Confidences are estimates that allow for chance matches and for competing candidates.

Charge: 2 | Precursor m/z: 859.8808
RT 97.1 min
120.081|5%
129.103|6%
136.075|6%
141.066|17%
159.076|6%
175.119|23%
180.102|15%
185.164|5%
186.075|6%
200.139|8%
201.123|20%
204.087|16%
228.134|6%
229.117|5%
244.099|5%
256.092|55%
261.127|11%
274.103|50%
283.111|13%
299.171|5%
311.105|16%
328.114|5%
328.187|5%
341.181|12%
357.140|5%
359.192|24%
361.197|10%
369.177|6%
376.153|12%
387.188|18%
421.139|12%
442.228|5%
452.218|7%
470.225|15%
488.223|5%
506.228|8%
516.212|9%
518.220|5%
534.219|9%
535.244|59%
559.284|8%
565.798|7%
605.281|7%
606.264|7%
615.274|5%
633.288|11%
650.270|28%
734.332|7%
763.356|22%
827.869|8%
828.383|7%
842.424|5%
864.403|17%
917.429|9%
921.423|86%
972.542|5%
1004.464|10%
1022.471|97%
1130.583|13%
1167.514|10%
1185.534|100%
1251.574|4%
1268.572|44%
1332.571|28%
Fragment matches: y1 +R (175.119), y2 +W (361.197), y3 +C[+71.0371] (535.244), y4 +D (650.270), y5 +L (763.356), y6 +T (864.403), y7 +G (921.423), y8 +T (1022.471), y9 +Y (1185.534), y10 +M[+15.9949] (1332.571), b2 +GT (159.076), b3 +D (274.103), b4 +I (387.188), b5 +M[+15.9949] (534.219), y3-NH3 (518.220), y8-H2O (1004.464), y9-H2O (1167.514), y10-CH4SO (1268.572), b2-H2O (141.066), b3-H2O (256.092), b4-H2O (369.177), b5-CH4SO (470.225), b5-H2O (516.212), b6-CH4SO (633.288), b7-CH4SO (734.332), a4 (359.192), a5 (506.228), internal-DI-CO (201.123), internal-DI (229.117), internal-IM[+15.9949] (261.127), internal-M[+15.9949]Y-CO (283.111), internal-M[+15.9949]Y (311.105), internal-DIM[+15.9949] (376.153), imm Y (136.075)
What it could be:
#1 GTDIM[+15.9949]YTGTLDC[+71.0371]WR	90%
Modifications: oxidation on M5 and propionamide on C12
Calculated mass: 1717.7440 Da
Intensity explained: 80%
Protein: ADP/ATP translocase 2 (Slc25a5, P51881)
Residues: 246-259
Organism: Mus musculus

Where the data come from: Taxon: Mus musculus. Sample conditions: genotype: wild type; material: intestine; extract: integral membrane fraction (carbonate-extracted); time: adult. Enzymatic digestion was performed using trypsin.